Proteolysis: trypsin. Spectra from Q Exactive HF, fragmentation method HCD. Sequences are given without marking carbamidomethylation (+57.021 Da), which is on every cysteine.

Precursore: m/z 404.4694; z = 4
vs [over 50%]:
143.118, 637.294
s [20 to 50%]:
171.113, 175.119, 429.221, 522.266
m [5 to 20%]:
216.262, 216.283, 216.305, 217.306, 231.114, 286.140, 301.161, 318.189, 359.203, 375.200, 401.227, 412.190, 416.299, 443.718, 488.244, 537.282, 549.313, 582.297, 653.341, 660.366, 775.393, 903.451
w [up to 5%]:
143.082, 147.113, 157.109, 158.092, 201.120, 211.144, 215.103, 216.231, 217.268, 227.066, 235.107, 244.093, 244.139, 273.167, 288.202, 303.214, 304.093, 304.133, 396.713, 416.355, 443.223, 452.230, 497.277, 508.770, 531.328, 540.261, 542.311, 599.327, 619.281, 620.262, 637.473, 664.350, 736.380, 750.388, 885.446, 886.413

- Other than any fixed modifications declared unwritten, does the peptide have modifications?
  No, none.

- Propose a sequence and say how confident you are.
  1. RSGQLGLQDEDLRK	very high

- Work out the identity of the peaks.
  147.113 y1; 244.139 b2; 273.167 a3; 301.161 b3; 303.214 y2; 401.227 a4; 412.190 b4-NH3; 416.299 y3; 429.221 b4; 443.223 y7-H2O^2; 443.718 y7-NH3^2; 452.230 y7^2; 508.770 y8^2; 531.328 y4; 537.282 y9^2; 582.297 b6-NH3; 599.327 b6; 660.366 y5; 775.393 y6; 885.446 y7-H2O; 903.451 y7

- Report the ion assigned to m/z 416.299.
  Peak at m/z 416.299, assigned y3: the last 3 residues (LRK), charge 1+.